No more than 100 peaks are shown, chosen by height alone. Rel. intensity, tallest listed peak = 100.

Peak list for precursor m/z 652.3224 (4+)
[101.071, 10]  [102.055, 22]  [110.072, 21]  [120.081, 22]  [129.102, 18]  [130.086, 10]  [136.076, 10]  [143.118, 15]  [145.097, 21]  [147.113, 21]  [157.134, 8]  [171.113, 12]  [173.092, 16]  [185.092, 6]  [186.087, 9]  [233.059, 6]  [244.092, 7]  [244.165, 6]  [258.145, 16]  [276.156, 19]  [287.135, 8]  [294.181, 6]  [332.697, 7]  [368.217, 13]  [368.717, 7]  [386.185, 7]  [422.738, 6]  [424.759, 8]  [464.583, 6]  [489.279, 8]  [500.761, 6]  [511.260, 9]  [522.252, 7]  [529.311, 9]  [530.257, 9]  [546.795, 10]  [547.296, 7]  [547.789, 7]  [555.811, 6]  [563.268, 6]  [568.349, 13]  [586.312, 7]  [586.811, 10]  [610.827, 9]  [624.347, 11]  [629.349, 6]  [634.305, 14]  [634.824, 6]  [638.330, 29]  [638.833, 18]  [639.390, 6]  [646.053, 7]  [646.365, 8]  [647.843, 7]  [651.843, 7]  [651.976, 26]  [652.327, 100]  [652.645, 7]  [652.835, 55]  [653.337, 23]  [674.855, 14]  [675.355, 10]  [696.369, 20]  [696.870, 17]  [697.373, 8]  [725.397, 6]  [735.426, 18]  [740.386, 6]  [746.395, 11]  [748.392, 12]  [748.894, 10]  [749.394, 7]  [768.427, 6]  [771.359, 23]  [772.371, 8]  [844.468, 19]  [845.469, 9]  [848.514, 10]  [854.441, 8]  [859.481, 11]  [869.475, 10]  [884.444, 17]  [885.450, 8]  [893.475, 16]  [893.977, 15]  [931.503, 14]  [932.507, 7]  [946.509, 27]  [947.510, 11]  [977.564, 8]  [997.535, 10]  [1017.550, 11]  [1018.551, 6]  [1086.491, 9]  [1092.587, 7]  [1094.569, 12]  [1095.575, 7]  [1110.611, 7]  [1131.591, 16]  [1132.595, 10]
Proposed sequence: ERPQLTECEEPSIYSPAFPREK (99%)
Modified residues: none
Chemical formula: C114H176N30O38S
Calculated monoisotopic mass: 2605.2483 Da
Mass error: +4.7 ppm
Matched intensity: 27%
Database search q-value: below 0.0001
Precursor neutral mass: 2605.260 Da
Peak annotations: y1 (147.113) | y2 (276.156) | y4 (529.311) | y7 (844.468) | y7++ (422.738) | y8 (931.503) | y9 (1094.569) | y9++ (547.789) | y11++ (647.843) | y12++ (696.369) | y12+++ (464.583) | b4 (511.260) | b5 (624.347) | b6 (725.397) | b7 (854.441) | b9 (1086.491) | y1-H2O (129.102) | y1-NH3 (130.086) | y2-H2O (258.145) | a1 (102.055) | imm. Q (101.071) | imm. F (120.081) | imm. Y (136.076) | y12++ 13C (696.870) | y12++ 13C2 (697.373) | y7 13C (845.469) | y8 13C (932.507) | y9 13C (1095.575)
Apparently also in the isolation window: LAHRVSALEDQQFLIIHATADEK (4+, m/z 652.10): y5 (563.268) | y6 (634.305) | b7 (735.426) | y7 (771.359) | b8 (848.514) | y8 (884.444) | y9 (997.535) | b10 (1092.587) | y10 (1110.611)

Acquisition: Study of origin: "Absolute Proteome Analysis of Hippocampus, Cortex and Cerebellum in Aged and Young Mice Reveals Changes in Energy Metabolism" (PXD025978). Organism: Mus musculus. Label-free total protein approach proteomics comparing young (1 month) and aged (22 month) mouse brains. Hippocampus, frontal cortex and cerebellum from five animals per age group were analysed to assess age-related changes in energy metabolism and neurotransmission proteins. The sample: strain: C57BL/10J; extract: SDS lysate, MED FASP LysC and trypsin digest. Proteolysis was carried out with trypsin. Which instrument and fragmentation? Q Exactive HF and HCD.